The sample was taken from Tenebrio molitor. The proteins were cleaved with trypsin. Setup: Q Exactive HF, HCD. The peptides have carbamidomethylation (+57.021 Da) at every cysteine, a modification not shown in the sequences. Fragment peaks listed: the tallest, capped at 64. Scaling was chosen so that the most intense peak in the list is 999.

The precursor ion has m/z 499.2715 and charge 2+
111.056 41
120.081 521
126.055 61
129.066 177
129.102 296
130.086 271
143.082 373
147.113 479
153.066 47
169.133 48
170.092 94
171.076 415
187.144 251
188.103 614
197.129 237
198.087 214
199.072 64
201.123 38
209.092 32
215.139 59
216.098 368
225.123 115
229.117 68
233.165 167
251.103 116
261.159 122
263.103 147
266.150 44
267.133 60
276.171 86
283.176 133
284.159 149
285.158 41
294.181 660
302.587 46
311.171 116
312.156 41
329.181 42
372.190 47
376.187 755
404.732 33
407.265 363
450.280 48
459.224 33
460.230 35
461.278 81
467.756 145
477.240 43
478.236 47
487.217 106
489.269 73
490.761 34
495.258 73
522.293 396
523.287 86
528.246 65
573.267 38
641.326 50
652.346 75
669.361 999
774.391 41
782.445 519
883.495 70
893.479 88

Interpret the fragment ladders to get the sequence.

Precursor neutral mass is 996.528 Da (m/z 499.2715, charge state 2+).

Here is the y series, read from the C-terminus and starting from water plus a proton (19.018):
y1 147.113: +128.095 = K
y2 294.181: +147.068 = F
y3 407.265: +113.084 = L/I
y4 522.293: +115.028 = D
y5 669.361: +147.068 = F
y6 782.445: +113.084 = L/I
y7 883.495: +101.050 = T
The last y ion falls 114.04 short of MH+, which corresponds to N

b series from the N-terminal end, starting value H+ (1.007):
b2 216.098: +215.091 = a gap that may be N + T, or Q + S (this step gives no order)
b3 329.181: +113.083 = L/I

Peptide: NTLFDLFK | calculated mass: 996.528 Da. The masses do not tell L from I, so that choice is not read from the ladders.

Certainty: high, 99%
Fragment matches: 669.361 (y5); 376.187 (internal LFD); 294.181 (y2); 188.103 (a2); 120.081 (imm F); 782.445 (y6); 147.113 (y1); 522.293 (y4); 216.098 (b2); 407.265 (y3); 129.102 (y1-H2O); 130.086 (y1-NH3); 187.144 (internal TL-CO); 197.129 (internal TL-H2O); 198.087 (b2-H2O); 233.165 (internal LF-CO); 263.103 (internal FD); 261.159 (internal LF); 311.171 (b3-H2O); 276.171 (y2-H2O); 489.269 (internal LFDL); 883.495 (y7); 229.117 (internal DL); 199.072 (b2-NH3); 215.139 (internal TL); 329.181 (b3); 312.156 (b3-NH3); 573.267 (b5-H2O); 201.123 (internal DL-CO); 490.761 (precursor-NH3++); 459.224 (b4-NH3)